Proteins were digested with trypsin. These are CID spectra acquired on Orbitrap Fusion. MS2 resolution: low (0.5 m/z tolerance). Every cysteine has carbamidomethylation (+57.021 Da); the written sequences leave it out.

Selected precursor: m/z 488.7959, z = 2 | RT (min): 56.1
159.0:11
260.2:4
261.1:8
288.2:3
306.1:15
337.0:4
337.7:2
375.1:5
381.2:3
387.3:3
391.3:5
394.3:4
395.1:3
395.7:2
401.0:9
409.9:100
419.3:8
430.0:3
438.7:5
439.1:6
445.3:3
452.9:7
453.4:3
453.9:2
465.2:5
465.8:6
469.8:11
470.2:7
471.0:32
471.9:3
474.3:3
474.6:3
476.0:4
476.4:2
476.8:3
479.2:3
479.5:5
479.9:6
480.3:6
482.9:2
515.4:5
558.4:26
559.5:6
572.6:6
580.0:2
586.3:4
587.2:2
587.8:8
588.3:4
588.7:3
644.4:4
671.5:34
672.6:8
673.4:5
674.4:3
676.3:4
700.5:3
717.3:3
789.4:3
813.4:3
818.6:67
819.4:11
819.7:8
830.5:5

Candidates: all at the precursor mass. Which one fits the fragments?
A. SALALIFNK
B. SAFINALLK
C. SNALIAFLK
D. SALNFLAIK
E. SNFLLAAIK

Select B (SAFINALLK). In terms of matched b and y ions, the counts are 6 for A, 11 for B, 4 for C, 7 for D and 5 for E.

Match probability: 99%
Identified fragments: 260.2 (y2 +LK), 558.4 (y5 +NAL), 671.5 (y6 +I), 818.6 (y7 +F), 409.9 (y7(2+)), 159.0 (b2 +SA), 306.1 (b3 +F), 419.3 (b4 +I), 717.3 (b7 +NAL), 830.5 (b8 +L), 288.2 (b3-H2O), 586.3 (b6-H2O), 391.3 (a4), 559.5 (y5 13C), 672.6 (y6 13C), 819.4 (y7 13C)